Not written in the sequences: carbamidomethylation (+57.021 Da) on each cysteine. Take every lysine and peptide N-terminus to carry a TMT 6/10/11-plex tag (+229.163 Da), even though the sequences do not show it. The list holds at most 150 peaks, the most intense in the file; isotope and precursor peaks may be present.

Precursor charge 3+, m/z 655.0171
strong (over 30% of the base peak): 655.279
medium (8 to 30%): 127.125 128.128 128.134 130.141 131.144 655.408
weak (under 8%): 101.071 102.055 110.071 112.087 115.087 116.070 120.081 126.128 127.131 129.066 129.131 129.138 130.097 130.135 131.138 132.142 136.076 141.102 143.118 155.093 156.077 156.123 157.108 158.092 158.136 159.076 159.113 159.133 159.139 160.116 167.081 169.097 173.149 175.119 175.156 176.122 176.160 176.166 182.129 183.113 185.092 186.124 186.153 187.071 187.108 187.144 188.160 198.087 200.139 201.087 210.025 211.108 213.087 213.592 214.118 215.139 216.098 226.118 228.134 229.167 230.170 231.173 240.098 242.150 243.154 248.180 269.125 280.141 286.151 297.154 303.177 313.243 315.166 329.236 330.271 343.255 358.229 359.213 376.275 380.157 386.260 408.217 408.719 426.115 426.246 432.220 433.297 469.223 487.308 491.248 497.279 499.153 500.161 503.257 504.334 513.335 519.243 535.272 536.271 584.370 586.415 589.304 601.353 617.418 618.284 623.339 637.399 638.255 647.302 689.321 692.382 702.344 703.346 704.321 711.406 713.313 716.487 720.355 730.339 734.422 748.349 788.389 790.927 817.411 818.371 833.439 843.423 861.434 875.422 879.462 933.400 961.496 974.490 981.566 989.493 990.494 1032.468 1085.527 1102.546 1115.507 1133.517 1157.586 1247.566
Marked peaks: tag reporter at 128.13 | tag reporter at 127.13 | tag reporter at 128.13 | tag reporter at 131.14 | tag reporter at 130.14 | tag reporter at 126.13 | cleaved tag at 230.17 | tag reporter at 129.14 | tag reporter at 130.14 | y1 at 376.28 | tag reporter at 127.13 | tag reporter at 131.14 | b6 at 933.40 | y2 at 504.33 | y3 at 617.42 | Imm-Q at 101.07 | b5 at 818.37 | b3 at 589.30 | y2-NH3 at 487.31 | b7 at 1032.47 | b8 at 1133.52 | b8-H2O at 1115.51 | cleaved tag M+1 at 231.17 | tag reporter at 129.13 | b1 at 359.21 | Imm-E at 102.06 | y4 at 716.49 | tag reporter M+1 at 132.14 | b9 at 1247.57
Candidates, best first:
#1 ETENDDVTNVIQK (99%)
Modifications: only the fixed ones
Mass error: -0.9 ppm
Bond coverage: 10 of 12
Source protein: Importin-8 (IPO8, O15397)
Position in protein: 553-565
Protein's organism: Homo sapiens
Measured neutral mass: 1962.029 Da
Order not fixed by the main ion series: T2-E3, N4-D5

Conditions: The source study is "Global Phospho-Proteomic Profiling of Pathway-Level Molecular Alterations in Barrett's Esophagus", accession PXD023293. In terms of species, the sample is from Homo sapiens. The sample: material: esophageal biopsy; multiplexed: Barrett's esophagus, paired adjacent normal and non-Barrett's control biopsies. Cleavage enzyme: trypsin. Acquired on Q Exactive HF-X. These are deconvoluted peaks, so an ion of higher charge, the precursor included, can appear at its 1+ m/z.